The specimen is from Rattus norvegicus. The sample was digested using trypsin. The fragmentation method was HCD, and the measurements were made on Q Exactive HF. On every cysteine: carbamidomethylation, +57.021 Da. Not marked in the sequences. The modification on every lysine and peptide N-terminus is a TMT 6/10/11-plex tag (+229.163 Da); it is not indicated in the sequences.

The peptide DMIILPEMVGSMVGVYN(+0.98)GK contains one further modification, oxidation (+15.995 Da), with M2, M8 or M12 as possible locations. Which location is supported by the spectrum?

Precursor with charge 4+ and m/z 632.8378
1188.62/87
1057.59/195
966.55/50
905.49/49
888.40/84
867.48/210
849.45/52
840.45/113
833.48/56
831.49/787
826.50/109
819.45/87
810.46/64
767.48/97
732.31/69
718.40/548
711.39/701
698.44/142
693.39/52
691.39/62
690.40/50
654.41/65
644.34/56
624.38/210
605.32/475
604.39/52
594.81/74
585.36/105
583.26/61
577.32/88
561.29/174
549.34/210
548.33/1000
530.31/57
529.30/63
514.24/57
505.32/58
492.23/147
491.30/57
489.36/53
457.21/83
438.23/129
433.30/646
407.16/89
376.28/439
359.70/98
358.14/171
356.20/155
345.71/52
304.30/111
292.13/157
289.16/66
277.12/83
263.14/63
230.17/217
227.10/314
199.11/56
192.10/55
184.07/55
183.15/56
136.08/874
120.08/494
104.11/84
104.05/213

The site that agrees with b3 at 605.32, b4 at 718.40 and b5 at 831.49 is M2 and not M8. Supporting ion data: b3 at 605.32, b4 at 718.40 and b5 at 831.49. Fit: M2, not M12. The site turns out to be M2: DM(+15.99)IILPEMVGSMVGVYN(+0.98)GK.

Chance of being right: 99%
What each peak is: 104.05 = M immonium; 136.08 = Y immonium; 199.11 = internal PE-CO; 227.10 = internal PE; 230.17 = tag ion; 263.14 = internal VY; 356.20 = y4++; 358.14 = internal PEM; 376.28 = y1; 433.30 = y2; 457.21 = internal PEMV; 492.23 = b2; 514.24 = internal PEMVG; 530.31 = y3-H2O; 548.33 = y3; 577.32 = a3; 605.32 = b3; 654.41 = b4-CH4SO; 690.40 = a4; 711.39 = y4; 718.40 = b4; 810.46 = y5; 831.49 = b5; 867.48 = y6; 966.55 = y7; 1057.59 = b7; 1188.62 = b8